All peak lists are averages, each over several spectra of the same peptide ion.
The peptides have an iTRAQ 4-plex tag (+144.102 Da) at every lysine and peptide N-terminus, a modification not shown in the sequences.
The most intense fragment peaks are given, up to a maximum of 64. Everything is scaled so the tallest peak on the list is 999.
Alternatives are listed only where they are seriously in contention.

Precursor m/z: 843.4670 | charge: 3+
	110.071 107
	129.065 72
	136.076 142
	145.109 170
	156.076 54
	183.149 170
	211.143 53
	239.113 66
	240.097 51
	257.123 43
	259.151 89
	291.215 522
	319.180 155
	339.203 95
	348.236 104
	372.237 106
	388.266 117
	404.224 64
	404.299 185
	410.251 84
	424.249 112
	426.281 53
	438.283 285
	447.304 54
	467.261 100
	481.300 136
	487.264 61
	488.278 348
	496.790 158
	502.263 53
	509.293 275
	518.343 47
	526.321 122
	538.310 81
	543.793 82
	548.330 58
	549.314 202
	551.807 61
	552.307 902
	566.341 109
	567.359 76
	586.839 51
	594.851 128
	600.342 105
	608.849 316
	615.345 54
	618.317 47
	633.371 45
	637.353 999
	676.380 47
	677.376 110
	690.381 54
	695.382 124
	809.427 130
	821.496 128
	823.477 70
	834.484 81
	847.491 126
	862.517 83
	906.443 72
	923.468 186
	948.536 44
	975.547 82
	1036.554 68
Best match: NIHQPIQQIYLINNEQFK (99%)
Modifications: only the fixed ones; Theoretical neutral mass: 2527.3791 Da; Share of listed intensity explained: 74%
Annotated peaks: {"y1": 291.215, "y2": 438.283, "y3": 566.341, "y4": 695.382, "y5": 809.427, "y6": 923.468, "y7": 1036.554, "b1": 259.151, "b2": 372.237, "b3": 509.293, "b4": 637.353, "b4²⁺": 319.180, "b6": 847.491, "b6²⁺": 424.249, "b7": 975.547, "b7²⁺": 488.278, "b8²⁺": 552.307, "b9²⁺": 608.849, "b10²⁺": 690.381, "y3-H2O": 548.330, "y3-NH3": 549.314, "y4-H2O": 677.376, "y6-NH3": 906.443, "b8-NH3²⁺": 543.793, "b9-NH3²⁺": 600.342, "a3": 481.300, "internal PI-CO": 183.149, "internal PI": 211.143, "internal QQ": 257.123, "internal QPI": 339.203, "internal QPIQ": 467.261, "imm. H": 110.071, "imm. Y": 136.076, "whole tag": 145.109}

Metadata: Sampled organism(s): Plasmodium falciparum. Fragmentation method: HCD.